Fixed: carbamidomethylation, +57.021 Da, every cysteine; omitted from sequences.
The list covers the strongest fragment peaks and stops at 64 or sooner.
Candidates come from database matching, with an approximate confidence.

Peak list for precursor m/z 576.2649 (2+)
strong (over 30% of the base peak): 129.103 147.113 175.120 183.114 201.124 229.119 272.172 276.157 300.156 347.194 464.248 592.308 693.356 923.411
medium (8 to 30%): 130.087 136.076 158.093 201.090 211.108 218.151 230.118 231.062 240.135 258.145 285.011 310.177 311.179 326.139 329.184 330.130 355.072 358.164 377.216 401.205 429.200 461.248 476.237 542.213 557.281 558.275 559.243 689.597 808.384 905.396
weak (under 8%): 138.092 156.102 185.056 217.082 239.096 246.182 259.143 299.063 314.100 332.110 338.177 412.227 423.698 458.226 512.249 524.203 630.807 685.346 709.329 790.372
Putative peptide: EVDDTQSTTR, confident, 99%
PTMs: none
Calculated mass: 1150.5102 Da
Bond coverage: 7 of 9
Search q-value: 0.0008
Measured neutral mass: 1150.515 Da
Order not shown by the fragments: E1-V2
Labelled peaks: 158.09 is y1-NH3, 175.12 is y1, 201.12 is a2, 211.11 is b2-H2O, 229.12 is b2, 259.14 is y2-NH3, 314.10 is int DDT-H2O, 326.14 is b3-H2O, 330.13 is int VDD, 332.11 is int DDT, 338.18 is y6-H2O++, 377.22 is y3, 464.25 is y4, 542.21 is b5-H2O, 592.31 is y5, 693.36 is y6, 790.37 is y7-H2O, 808.38 is y7, 905.40 is y8-H2O, 923.41 is y8

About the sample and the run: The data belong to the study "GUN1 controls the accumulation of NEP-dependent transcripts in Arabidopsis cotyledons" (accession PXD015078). The sample was prepared from Arabidopsis thaliana. Proteolytic enzyme: trypsin. Note that the instrument was Q Exactive.